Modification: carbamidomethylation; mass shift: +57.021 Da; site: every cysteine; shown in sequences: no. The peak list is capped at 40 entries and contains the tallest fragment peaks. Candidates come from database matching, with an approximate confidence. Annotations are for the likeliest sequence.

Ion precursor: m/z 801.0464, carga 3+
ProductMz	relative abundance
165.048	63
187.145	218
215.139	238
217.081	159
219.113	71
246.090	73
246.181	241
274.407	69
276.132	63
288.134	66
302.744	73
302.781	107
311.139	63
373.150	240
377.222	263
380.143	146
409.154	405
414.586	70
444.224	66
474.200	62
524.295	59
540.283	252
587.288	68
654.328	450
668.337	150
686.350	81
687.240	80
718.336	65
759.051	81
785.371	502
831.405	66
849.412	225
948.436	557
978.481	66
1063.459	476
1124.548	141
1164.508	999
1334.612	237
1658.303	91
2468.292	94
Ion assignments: a2 = 187.145 | b2 = 215.139 | int(TD) = 217.081 | int(FA) = 219.113 | int(MN) = 246.090 | y2 = 246.181 | int(FAG) = 276.132 | int(TW) = 288.134 | int(YF) = 311.139 | int(WAD) = 373.150 | y3 = 377.222 | int(TDY) = 380.143 | int(YMN) = 409.154 | int(TWAD) = 474.200 | y4 = 540.283 | b5 = 587.288 | y5 = 654.328 | b6-H2O = 668.337 | b6 = 686.350 | y6 = 785.371 | b7-H2O = 831.405 | b7 = 849.412 | y7 = 948.436 | b8-H2O = 978.481 | y8 = 1063.459 | b10 = 1124.548 | y9 = 1164.508 | y11 = 1334.612
Call: LTWADVYFAGITDYMNYMVK
Probability correct: 99%
Precursor mass error: +0.1 ppm
Bond coverage: 14 of 19
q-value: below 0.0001
Species: Drosophila melanogaster
Neutral mass: 2400.117 Da
Residues the ladder does not order: L1-T2, W3-D5, F8-A9, V19-K20

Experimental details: The analysed material came from Drosophila melanogaster. The sample: material: flight muscle. Digestion: trypsin. The fragmentation method was HCD, and the measurements were made on Q Exactive HF.